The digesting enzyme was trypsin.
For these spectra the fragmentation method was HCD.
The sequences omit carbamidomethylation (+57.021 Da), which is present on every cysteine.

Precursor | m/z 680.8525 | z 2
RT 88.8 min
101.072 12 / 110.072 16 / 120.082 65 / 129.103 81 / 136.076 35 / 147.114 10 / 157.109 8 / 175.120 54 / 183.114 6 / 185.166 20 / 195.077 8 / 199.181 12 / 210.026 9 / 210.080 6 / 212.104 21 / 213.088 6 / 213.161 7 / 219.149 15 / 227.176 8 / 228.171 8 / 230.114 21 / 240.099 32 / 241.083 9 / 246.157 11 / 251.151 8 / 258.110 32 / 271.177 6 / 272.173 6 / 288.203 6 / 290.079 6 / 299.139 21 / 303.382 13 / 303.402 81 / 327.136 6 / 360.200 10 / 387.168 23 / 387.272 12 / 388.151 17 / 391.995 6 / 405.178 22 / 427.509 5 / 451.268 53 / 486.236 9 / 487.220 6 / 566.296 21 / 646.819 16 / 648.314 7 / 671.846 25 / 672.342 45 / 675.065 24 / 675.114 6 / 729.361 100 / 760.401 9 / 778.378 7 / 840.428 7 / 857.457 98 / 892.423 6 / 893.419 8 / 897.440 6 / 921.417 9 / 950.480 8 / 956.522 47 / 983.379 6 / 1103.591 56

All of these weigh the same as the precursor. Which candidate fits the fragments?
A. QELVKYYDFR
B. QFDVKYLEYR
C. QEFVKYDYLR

Pick C, QEFVKYDYLR. Matched b and y fragment ions: 3 for A, 1 for B and 10 for C.

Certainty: 99%
Annotated peaks: 175.120 y1 | 288.203 y2 | 451.268 y3 | 566.296 y4 | 729.361 y5 | 857.457 y6 | 956.522 y7 | 1103.591 y8 | 258.110 b2 | 405.178 b3 | 157.109 y1-H2O | 271.177 y2-NH3 | 840.428 y6-NH3 | 240.099 b2-H2O | 241.083 b2-NH3 | 387.168 b3-H2O | 388.151 b3-NH3 | 486.236 b4-H2O | 487.220 b4-NH3 | 778.378 b6-NH3 | 892.423 b7-H2O | 101.072 a1 | 230.114 a2 | 671.846 precursor-H2O++ | 672.342 precursor-NH3++ | 228.171 int VK | 120.082 immonium F | 136.076 immonium Y